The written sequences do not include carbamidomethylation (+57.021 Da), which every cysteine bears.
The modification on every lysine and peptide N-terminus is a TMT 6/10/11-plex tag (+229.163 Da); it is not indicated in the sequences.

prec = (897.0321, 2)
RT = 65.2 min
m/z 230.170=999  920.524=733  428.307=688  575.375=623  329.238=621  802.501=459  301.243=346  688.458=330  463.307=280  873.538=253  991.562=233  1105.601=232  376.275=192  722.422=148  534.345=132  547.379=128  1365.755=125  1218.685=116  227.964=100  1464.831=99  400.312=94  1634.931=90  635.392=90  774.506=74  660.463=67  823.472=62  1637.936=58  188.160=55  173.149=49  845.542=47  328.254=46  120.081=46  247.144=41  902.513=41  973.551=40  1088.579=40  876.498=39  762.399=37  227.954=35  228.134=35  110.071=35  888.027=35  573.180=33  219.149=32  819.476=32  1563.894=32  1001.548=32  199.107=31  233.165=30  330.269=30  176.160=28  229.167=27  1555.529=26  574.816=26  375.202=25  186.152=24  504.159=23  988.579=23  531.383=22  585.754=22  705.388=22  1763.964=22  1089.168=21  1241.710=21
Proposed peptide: VVFINAPTSTASK [confident, 99%]
Modifications: only the fixed ones
Calculated mass: 1792.0500 Da
Explained intensity: 88%
Bonds covered: 12 of 12
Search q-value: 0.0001
Order not shown by the fragments: none
Marked peaks:
  376.275 y1 +K
  463.307 y2 +S
  534.345 y3 +A
  635.392 y4 +T
  722.422 y5 +S
  823.472 y6 +T
  920.524 y7 +P
  991.562 y8 +A
  1105.601 y9 +N
  1218.685 y10 +I
  1365.755 y11 +F
  1464.831 y12 +V
  329.238 b1 +V
  428.307 b2 +V
  575.375 b3 +F
  688.458 b4 +I
  802.501 b5 +N
  873.538 b6 +A
  902.513 y7-H2O
  973.551 y8-H2O
  1088.579 y9-NH3
  1241.710 b10-H2O
  301.243 a1
  400.312 a2
  547.379 a3
  660.463 a4
  774.506 a5
  845.542 a6
  888.027 p-H2O²⁺
  199.107 PT internal
  219.149 VF-CO internal
  228.134 IN internal
  247.144 VF internal
  375.202 FIN internal
  120.081 imm F
  230.170 tag ion

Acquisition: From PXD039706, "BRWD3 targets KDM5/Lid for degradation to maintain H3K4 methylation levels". Biological source: Drosophila melanogaster. Conditions of this sample: material: embryos; time: 18-24 h after egg laying; extract: anti-HA immunoprecipitation; mixed conditions: BRWD3-HA IP and Oregon-R control IP, 3 replicates each. The protease used was trypsin. The instrument in this experiment was Orbitrap Fusion; ions were fragmented by HCD.